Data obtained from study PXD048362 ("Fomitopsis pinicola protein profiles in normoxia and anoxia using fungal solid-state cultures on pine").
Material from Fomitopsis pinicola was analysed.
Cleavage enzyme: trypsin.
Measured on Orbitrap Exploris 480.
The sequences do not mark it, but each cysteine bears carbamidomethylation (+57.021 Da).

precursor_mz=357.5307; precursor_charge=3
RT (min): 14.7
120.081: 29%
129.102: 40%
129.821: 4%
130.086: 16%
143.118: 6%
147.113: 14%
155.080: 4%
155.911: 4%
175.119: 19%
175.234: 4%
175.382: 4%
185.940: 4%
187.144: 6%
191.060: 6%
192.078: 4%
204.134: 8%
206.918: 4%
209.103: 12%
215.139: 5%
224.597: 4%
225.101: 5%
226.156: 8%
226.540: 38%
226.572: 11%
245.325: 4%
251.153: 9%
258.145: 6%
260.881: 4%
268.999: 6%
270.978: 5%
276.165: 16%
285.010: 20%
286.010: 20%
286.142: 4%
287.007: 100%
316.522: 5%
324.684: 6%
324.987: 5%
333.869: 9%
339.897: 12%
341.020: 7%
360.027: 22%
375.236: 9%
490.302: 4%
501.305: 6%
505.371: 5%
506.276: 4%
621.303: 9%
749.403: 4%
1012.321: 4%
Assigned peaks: {"y(1)": 175.12, "y(2)": 276.17, "y(3)": 375.24, "y(4)": 506.28, "y(5)": 621.30, "y(6)": 749.40, "b(2)": 209.10}
Best hit: AHLKDMVTR
Reliability: very likely, 90%
PTMs: none; Chemical formula: C45H79N15O13S; Calculated mass: 1069.5702 Da; Mass error: +0.0 ppm; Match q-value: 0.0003; From protein: Sugar phosphate phosphatase (FOMPIDRAFT_1132343, S8DS56); Residues the ladder does not order: A1-H2